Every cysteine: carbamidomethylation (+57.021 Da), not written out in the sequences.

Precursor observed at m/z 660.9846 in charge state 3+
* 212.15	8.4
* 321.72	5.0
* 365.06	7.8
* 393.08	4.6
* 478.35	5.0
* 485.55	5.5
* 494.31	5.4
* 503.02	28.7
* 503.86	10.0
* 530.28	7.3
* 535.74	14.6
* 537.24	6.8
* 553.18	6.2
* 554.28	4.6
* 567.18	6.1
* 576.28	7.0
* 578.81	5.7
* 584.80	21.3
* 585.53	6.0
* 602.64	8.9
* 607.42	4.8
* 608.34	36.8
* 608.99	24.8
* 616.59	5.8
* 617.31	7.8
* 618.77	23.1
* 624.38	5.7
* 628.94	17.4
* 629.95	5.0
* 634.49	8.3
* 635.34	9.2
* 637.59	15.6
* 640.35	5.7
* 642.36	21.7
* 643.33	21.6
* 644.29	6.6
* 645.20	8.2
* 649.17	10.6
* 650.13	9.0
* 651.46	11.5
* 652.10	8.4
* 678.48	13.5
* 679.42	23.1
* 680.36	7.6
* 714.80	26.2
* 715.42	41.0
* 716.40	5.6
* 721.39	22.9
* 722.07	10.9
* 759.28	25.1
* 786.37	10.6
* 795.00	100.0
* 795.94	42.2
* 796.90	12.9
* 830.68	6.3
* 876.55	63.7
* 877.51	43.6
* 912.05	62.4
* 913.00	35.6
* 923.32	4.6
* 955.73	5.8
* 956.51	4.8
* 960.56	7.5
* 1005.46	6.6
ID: ASAYCATWDANKPLAWR
Reliability: very high
Modifications: only the fixed ones
Calculated mass: 1979.9312 Da
Error: +0.4 ppm
Intensity explained: 42%
Bonds covered: 10 of 16
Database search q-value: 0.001
Precursor neutral mass: 1979.932 Da
Order not fixed by the main ion series: A10-K12, P13-R17
Fragment assignments:
* 212.15	8.4 [b3-H2O]
* 321.72	5.0 [y5^2]
* 365.06	7.8 [?]
* 393.08	4.6 [b4]
* 478.35	5.0 [y8^2]
* 485.55	5.5 [?]
* 494.31	5.4 [?]
* 503.02	28.7 [?]
* 503.86	10.0 [?]
* 530.28	7.3 [?]
* 535.74	14.6 [y9^2]
* 537.24	6.8 [?]
* 553.18	6.2 [b5]
* 554.28	4.6 [?]
* 567.18	6.1 [?]
* 576.28	7.0 [?]
* 578.81	5.7 [?]
* 584.80	21.3 [y14^3]
* 585.53	6.0 [?]
* 602.64	8.9 [?]
* 607.42	4.8 [?]
* 608.34	36.8 [y15^3]
* 608.99	24.8 [?]
* 616.59	5.8 [?]
* 617.31	7.8 [?]
* 618.77	23.1 [?]
* 624.38	5.7 [?]
* 628.94	17.4 [y10^2]
* 629.95	5.0 [?]
* 634.49	8.3 [?]
* 635.34	9.2 [?]
* 637.59	15.6 [y16^3]
* 640.35	5.7 [?]
* 642.36	21.7 [y5]
* 643.33	21.6 [?]
* 644.29	6.6 [?]
* 645.20	8.2 [?]
* 649.17	10.6 [?]
* 650.13	9.0 [?]
* 651.46	11.5 [?]
* 652.10	8.4 [?]
* 678.48	13.5 [?]
* 679.42	23.1 [y11^2]
* 680.36	7.6 [?]
* 714.80	26.2 [y12^2]
* 715.42	41.0 [?]
* 716.40	5.6 [?]
* 721.39	22.9 [?]
* 722.07	10.9 [?]
* 759.28	25.1 [?]
* 786.37	10.6 [?]
* 795.00	100.0 [y13^2]
* 795.94	42.2 [?]
* 796.90	12.9 [?]
* 830.68	6.3 [?]
* 876.55	63.7 [y14^2]
* 877.51	43.6 [?]
* 912.05	62.4 [y15^2]
* 913.00	35.6 [?]
* 923.32	4.6 [?]
* 955.73	5.8 [?]
* 956.51	4.8 [?]
* 960.56	7.5 [?]
* 1005.46	6.6 [?]

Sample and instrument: Untargeted LC-MS runs of samples labelled Opuntia (prickly pear cactus), in two groups coded E and EndoR that were acquired on different occasions. The peptides result from digestion with trypsin. Fragmentation mode: CID. Fragment masses are of low resolution, good to about 0.5 m/z.